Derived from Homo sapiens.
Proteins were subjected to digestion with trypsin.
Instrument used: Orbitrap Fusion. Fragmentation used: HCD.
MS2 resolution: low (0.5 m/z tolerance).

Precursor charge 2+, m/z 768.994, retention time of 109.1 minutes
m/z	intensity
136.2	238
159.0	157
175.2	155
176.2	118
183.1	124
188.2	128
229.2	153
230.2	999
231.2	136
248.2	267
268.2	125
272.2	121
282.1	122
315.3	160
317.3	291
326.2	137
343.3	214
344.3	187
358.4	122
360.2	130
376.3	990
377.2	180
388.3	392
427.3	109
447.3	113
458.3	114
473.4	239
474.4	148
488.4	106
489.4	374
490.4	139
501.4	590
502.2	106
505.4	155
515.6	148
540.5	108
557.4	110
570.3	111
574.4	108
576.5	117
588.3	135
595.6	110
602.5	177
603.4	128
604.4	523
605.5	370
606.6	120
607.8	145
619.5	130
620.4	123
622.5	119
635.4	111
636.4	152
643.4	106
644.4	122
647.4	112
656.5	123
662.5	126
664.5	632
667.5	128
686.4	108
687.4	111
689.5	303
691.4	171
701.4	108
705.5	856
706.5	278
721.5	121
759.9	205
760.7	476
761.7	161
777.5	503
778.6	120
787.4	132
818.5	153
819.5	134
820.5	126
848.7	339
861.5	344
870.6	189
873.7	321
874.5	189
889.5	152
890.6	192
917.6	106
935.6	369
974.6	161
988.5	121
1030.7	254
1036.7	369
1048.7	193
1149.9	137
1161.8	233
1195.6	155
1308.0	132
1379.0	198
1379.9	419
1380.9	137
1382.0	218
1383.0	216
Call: [TMT6plex]-SALYLASLIK[TMT6plex]
Assignment confidence: very strong
Molecular formula: C67[13C]8H127N13[15N]2O18
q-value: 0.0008
Protein: Aldehyde dehydrogenase X, mitochondrial (ALDH1B1, P30837)
Precursor neutral mass: 1535.973 Da
Termini: one end was not made by the enzyme
Order not fixed by the main ion series: none
Explained peaks: 136.2 [Imm-Y]; 317.3 [b1]; 360.2 [a2]; 376.3 [y1]; 377.2 [y1 isotope]; 388.3 [b2]; 473.4 [a3]; 489.4 [y2]; 490.4 [y2 isotope]; 501.4 [b3]; 502.2 [b3 isotope]; 602.5 [y3]; 636.4 [a4]; 664.5 [b4]; 689.5 [y4]; 777.5 [b5]; 778.6 [b5 isotope]; 848.7 [b6]; 873.7 [y6]; 874.5 [y6 isotope]; 917.6 [b7-H2O]; 935.6 [b7]; 1030.7 [b8-H2O]; 1036.7 [y7]; 1048.7 [b8]; 1149.9 [y8]; 1161.8 [b9]